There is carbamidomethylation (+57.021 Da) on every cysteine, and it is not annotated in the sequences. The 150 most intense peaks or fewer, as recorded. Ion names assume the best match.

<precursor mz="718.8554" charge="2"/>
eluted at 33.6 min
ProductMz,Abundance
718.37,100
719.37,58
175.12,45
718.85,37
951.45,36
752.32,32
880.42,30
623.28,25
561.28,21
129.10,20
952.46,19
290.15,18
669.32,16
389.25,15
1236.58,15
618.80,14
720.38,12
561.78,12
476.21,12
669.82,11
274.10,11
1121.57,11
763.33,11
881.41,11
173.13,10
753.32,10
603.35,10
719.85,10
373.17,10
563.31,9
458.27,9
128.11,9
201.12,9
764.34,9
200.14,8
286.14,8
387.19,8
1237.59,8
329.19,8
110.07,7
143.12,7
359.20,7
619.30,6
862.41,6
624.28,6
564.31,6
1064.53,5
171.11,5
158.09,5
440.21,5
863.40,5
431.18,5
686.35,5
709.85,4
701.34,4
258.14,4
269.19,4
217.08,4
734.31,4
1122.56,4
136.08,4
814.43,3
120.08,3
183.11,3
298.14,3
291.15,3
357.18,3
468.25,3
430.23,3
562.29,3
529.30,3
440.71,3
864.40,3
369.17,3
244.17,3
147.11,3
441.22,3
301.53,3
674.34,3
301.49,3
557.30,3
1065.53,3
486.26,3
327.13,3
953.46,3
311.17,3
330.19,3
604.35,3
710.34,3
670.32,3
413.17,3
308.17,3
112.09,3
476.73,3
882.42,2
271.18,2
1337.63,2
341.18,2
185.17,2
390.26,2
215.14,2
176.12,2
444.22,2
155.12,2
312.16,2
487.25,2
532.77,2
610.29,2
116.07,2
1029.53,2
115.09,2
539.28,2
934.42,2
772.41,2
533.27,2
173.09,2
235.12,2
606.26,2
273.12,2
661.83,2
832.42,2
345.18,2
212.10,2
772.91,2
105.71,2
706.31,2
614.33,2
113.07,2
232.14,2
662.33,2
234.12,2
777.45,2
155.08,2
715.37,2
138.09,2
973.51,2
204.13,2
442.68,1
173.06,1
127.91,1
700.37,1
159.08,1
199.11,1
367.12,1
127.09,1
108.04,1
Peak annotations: y_1 +R (175.12), y_2 +D (290.15), y_4 +GE (476.21), y_5 +F (623.28), y_6 +E (752.32), y_7 +K (880.42), y_7²⁺ (440.71), y_8 +A (951.45), y_9 +L (1064.53), y_9²⁺ (532.77), y_10 +G (1121.57), y_10²⁺ (561.28), y_11 +D (1236.58), y_11²⁺ (618.80), y_12 +T (1337.63), y_12²⁺ (669.32), b_2 +VT (201.12), b_4 +DG (373.17), b_5 +L (486.26), b_6 +A (557.30), b_8 +KE (814.43), y_1-NH3 (158.09), y_2-NH3 (273.12), y_5-NH3 (606.26), y_6-H2O (734.31), y_7-H2O (862.41), y_8-NH3 (934.42), y_11-NH3²⁺ (610.29), b_2-H2O (183.11), b_3-H2O (298.14), b_5-H2O (468.25), b_6-H2O (539.28), a_2 (173.13), a_4 (345.18), precursor-H2O²⁺ (709.85), precursor-NH3²⁺ (710.34), precursor²⁺ (718.85), internal GL-CO (143.12), internal GL (171.11), internal DG (173.06), internal AK (200.14), internal TD (217.08), internal KE (258.14), internal TDG (274.10), internal DGL (286.14), internal TDGL (387.19), R-NH3 immonium (112.09), F immonium (120.08), y_1+i (176.12), y_2+i (291.15), y_7²⁺+i (441.22), y_9²⁺+i (533.27), y_10²⁺+i (561.78), y_10²⁺+2i (562.29), y_11²⁺+i (619.30), y_5+i (624.28), y_12²⁺+i (669.82), y_12²⁺+2i (670.32), y_6+i (753.32), y_7+i (881.41), y_7+2i (882.42), y_8+i (952.46), y_8+2i (953.46), y_9+i (1065.53), y_11+i (1237.59)
Call: VTDGLAKEFGEDR, very high
Theoretical neutral mass: 1435.6943 Da
Share of listed intensity explained: 56%
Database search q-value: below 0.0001
Protein match: 3-methyl-2-oxobutanoate dehydrogenase (2-methylpropanoyl-transferring) (OGH68_18885, A0ABY6I8L4)
Order not fixed by the main ion series: G10-E11

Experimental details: Biological source: Streptomyces peucetius subsp. caesius. Protease for the digest: trypsin. Recorded with HCD fragmentation (instrument: Q Exactive HF).